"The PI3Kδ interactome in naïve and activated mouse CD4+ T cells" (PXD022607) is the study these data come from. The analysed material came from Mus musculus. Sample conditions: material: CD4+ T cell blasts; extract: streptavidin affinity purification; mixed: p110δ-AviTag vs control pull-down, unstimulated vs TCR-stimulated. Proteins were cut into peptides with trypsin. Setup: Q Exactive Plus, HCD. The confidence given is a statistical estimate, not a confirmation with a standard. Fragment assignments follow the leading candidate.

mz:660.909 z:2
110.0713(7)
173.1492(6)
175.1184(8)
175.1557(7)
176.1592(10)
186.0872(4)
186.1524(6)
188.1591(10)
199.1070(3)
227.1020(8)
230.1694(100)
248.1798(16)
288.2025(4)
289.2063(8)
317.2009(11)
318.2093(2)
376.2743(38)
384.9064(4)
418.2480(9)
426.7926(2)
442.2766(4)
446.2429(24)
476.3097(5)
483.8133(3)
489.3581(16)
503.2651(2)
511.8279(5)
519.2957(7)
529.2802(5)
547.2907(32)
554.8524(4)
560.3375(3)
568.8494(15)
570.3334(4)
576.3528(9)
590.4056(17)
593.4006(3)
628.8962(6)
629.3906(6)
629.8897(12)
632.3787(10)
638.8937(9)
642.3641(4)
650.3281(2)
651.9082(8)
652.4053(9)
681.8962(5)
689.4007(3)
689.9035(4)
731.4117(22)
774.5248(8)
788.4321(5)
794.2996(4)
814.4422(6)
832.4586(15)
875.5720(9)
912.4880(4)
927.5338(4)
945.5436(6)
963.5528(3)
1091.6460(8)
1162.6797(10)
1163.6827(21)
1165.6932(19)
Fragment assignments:
* 230.1694 = tag ion
* 289.2063 = a1
* 317.2009 = b1
* 376.2743 = y1
* 418.2480 = a2
* 446.2429 = b2
* 489.3581 = y2
* 519.2957 = a3
* 529.2802 = b3-18
* 547.2907 = b3
* 590.4056 = y3
* 642.3641 = b4-18
* 651.9082 = parent-18^2
* 652.4053 = parent-18^2 M+1
* 731.4117 = b5
* 774.5248 = y5
* 814.4422 = b6-18
* 832.4586 = b6
* 875.5720 = y6
* 927.5338 = b7-18
* 945.5436 = b7
Proposed peptide: [TMT6plex]-SETIATLK[TMT6plex] (firm, 99%)
Mods: a TMT 6/10/11-plex tag on the N-terminus and a TMT 6/10/11-plex tag on K8 | Molecular formula: C53[13C]8H107N11[15N]2O18 | Monoisotopic mass: 1319.8066 Da | Explained intensity: 55% | Bonds covered: 6 of 7 | Taxon: Mus musculus | Measured neutral mass: 1319.803 Da | Residues whose order the peaks leave open: I4-A5